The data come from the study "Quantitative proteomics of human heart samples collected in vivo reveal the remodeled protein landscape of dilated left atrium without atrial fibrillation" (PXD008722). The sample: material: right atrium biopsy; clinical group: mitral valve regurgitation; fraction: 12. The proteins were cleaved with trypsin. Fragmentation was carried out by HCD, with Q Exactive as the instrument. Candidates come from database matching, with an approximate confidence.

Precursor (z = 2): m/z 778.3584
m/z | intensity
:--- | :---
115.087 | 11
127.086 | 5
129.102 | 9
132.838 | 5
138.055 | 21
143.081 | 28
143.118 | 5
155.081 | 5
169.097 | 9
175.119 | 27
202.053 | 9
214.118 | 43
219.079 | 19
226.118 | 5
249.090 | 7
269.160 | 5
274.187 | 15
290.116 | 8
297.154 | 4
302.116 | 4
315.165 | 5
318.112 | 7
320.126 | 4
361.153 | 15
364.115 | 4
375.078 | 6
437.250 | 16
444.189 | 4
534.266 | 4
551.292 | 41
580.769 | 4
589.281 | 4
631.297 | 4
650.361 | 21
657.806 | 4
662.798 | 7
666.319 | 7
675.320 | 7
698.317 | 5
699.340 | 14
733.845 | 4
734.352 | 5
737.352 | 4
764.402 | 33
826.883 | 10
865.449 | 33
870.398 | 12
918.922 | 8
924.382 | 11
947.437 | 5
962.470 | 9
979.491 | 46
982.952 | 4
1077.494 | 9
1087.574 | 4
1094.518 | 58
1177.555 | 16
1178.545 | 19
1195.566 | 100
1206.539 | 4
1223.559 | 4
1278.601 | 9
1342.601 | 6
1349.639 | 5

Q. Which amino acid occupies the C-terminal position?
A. Arginine [R].

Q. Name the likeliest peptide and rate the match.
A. AAAM[+15.9949]TDNTNVNYVR
Confidence: 99%

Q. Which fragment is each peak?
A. 115.087 = a2, 143.081 = b2, 175.119 = y1, 214.118 = b3, 219.079 = internal-AM[+15.9949], 249.090 = internal-M[+15.9949]T, 274.187 = y2, 290.116 = internal-AAM[+15.9949], 297.154 = b4-64, 302.116 = internal-AM[+15.9949]T-18, 315.165 = internal-TNV, 320.126 = internal-AM[+15.9949]T, 361.153 = b4, 364.115 = internal-M[+15.9949]TD, 437.250 = y3, 444.189 = b5-18, 534.266 = y4-17, 551.292 = y4, 589.281 = y10-18(2+), 650.361 = y5, 662.798 = y11-18(2+), 698.317 = y12-18(2+), 764.402 = y6, 865.449 = y7, 962.470 = y8-17, 979.491 = y8, 1077.494 = y9-17, 1094.518 = y9, 1177.555 = y10-18, 1178.545 = y10-17, 1195.566 = y10, 1278.601 = y11-64, 1342.601 = y11, 1349.639 = y12-64